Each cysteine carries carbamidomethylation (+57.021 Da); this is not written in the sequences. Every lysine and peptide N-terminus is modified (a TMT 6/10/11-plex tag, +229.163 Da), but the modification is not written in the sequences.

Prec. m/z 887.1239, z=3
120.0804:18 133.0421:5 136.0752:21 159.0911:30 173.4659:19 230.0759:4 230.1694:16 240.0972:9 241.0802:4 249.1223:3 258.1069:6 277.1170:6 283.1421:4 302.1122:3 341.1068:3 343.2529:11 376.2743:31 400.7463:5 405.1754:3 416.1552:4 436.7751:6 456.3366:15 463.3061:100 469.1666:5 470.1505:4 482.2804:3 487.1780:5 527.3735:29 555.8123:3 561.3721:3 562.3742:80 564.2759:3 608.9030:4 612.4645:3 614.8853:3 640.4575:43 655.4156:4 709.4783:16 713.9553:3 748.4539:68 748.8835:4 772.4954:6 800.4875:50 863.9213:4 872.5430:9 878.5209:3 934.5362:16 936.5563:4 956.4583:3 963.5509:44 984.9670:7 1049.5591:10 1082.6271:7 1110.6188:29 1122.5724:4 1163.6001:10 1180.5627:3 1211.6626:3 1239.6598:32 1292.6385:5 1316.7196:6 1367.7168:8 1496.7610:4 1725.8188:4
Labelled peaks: 120.08 (immonium F); 133.04 (immonium C(cam)); 136.08 (immonium Y); 159.09 (immonium W); 230.08 (int. ND); 230.17 (intact tag); 240.10 (int. EQ-H2O); 249.12 (int. FE-CO); 258.11 (int. EQ); 277.12 (int. FE); 302.11 (int. DW); 343.25 (b1); 376.27 (y1); 405.18 (int. FEQ); 416.16 (int. NDW); 456.34 (b2); 463.31 (y2); 487.18 (int. QEND); 527.37 (b3); 562.37 (y3); 612.46 (a4); 640.46 (b4); 748.45 (y4); 772.50 (a5); 800.49 (b5); 934.54 (y5); 963.55 (b6); 1049.56 (y6); 1082.63 (a7); 1110.62 (b7); 1163.60 (y7); 1211.66 (a8); 1239.66 (b8); 1292.64 (y8); 1367.72 (b9); 1496.76 (b10); 1725.82 (b12)
Shortlist:
* LIAICYFEQENDWWVSK, 0.99
Mods: only the fixed ones
Molecular formula: C119[13C]8H185N25[15N]2O33S
Monoisotopic mass: 2658.3558 Da
Precursor mass error: -2.2 ppm
Intensity explained: 84%
Bond coverage: 16 of 16
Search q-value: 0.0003
Source protein: Actin-related protein 2/3 complex subunit (CTHT_0054040, G0SBL8)
Protein's organism: Chaetomium thermophilum
Observed mass: 2658.350 Da
Stretches of unproven order: none

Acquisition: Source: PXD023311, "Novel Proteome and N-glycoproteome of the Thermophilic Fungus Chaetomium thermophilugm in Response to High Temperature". Origin (species): Thermochaetoides thermophila. Experimental condition: strain: CGMCC 3.17990; material: mycelium; medium: CCM medium; time: 3 days growth; temperature: 30, 50 and 55 °C mixed in one TMT set; fraction: 11. The proteins were cleaved with trypsin. MS/MS on Q Exactive Plus, fragmentation by HCD.